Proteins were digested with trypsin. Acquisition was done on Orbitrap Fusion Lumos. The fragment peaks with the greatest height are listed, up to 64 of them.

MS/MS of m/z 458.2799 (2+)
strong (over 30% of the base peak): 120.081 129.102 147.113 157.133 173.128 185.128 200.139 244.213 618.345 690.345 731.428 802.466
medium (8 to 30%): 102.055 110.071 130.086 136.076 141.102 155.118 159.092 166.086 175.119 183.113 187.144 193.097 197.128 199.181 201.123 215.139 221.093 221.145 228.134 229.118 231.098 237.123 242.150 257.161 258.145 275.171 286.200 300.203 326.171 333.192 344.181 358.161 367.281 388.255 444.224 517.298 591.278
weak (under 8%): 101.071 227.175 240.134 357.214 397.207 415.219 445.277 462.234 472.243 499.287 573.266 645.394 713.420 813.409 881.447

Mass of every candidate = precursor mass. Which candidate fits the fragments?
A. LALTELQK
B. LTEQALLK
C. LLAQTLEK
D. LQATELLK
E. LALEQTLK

Answer: A
Counting the matched b and y ions gives 8 for A, 5 for B, 4 for C, 3 for D and 5 for E.

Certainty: confident
Explained peaks: 147.113: y1; 275.171: y2; 388.255: y3; 517.298: y4; 618.345: y5; 731.428: y6; 802.466: y7; 185.128: b2; 129.102: y1-18; 130.086: y1-17; 257.161: y2-18; 258.145: y2-17; 499.287: y4-18; 713.420: y6-18; 357.214: y6-18^2; 157.133: a2; 326.171: LTE-18 internal; 344.181: LTE internal; 415.219: ALTE internal; 472.243: TELQ internal; 101.071: imm. Q; 102.055: imm. E